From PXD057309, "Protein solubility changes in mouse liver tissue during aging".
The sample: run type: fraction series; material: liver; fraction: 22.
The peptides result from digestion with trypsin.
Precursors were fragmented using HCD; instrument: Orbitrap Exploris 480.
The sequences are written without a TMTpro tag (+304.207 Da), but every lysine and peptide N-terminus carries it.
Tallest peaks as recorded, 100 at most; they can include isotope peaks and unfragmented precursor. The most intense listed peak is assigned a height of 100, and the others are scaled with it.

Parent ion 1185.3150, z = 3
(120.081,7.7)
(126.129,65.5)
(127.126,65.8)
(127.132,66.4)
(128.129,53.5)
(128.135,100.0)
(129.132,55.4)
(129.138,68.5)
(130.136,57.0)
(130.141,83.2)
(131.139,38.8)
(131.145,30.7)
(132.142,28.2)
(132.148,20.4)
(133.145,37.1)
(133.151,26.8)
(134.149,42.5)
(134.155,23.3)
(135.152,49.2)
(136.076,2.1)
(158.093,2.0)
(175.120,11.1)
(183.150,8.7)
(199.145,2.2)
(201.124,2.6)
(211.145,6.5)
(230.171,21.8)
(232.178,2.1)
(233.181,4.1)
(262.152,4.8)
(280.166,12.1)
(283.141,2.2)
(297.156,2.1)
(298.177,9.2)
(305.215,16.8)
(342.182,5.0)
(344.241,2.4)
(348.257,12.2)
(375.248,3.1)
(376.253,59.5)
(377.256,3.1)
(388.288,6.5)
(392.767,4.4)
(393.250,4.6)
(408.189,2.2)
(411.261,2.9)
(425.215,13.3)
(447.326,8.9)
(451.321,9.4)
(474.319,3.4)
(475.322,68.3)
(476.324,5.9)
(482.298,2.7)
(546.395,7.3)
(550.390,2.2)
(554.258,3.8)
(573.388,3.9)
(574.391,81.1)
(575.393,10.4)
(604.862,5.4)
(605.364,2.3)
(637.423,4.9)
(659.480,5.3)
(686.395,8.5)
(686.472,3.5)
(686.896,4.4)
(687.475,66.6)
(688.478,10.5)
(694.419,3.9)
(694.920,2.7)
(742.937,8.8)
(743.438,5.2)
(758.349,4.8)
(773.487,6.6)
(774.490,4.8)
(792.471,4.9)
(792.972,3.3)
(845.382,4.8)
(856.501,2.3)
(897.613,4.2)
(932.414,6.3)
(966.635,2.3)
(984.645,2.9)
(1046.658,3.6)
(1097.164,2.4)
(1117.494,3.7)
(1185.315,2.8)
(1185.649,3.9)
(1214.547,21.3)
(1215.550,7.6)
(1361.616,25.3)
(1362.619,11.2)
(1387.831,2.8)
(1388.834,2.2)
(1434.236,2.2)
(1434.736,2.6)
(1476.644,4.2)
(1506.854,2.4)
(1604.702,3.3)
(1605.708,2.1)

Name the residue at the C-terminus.
It is arginine (R).

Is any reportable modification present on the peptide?
No modifications to list.

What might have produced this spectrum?
* AVVLPISLATTFKQDFPGQSSGFEYSR 99%

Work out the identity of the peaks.
120.081: imm. F; 126.129: reporter; 127.126: reporter; 127.132: reporter; 128.129: reporter; 128.135: reporter; 129.132: reporter; 129.138: reporter; 130.136: reporter; 130.141: reporter; 131.139: reporter; 131.145: reporter; 132.142: reporter; 132.148: reporter; 133.145: reporter; 133.151: reporter; 134.149: reporter; 134.155: reporter; 135.152: reporter; 136.076: imm. Y; 158.093: y1-NH3; 175.120: y1; 183.150: internal LP-CO; 199.145: internal VV; 201.124: internal IS; 211.145: internal LP; 262.152: y2; 280.166: internal PIS-H2O; 283.141: internal PGQ; 298.177: internal PIS; 305.215: whole tag; 348.257: a1; 376.253: b1; 377.256: b1 13C; 408.189: y3-NH3; 411.261: internal LPIS; 425.215: y3; 447.326: a2; 475.322: b2; 476.324: b2 13C; 482.298: internal PISLA; 546.395: a3; 554.258: y4; 574.391: b3; 575.393: b3 13C; 659.480: a4; 687.475: b4; 688.478: b4 13C; 758.349: y6; 845.382: y7; 897.613: b6; 932.414: y8; 966.635: b7-H2O; 984.645: b7; 1097.164: b15^2; 1117.494: y10; 1185.315: p^3; 1185.649: p^3 13C; 1214.547: y11; 1215.550: y11 13C; 1361.616: y12; 1362.619: y12 13C; 1434.236: y23^2; 1434.736: y23^2 13C; 1476.644: y13; 1604.702: y14; 1605.708: y14 13C

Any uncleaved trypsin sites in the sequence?
The sequence shows 1: after K13.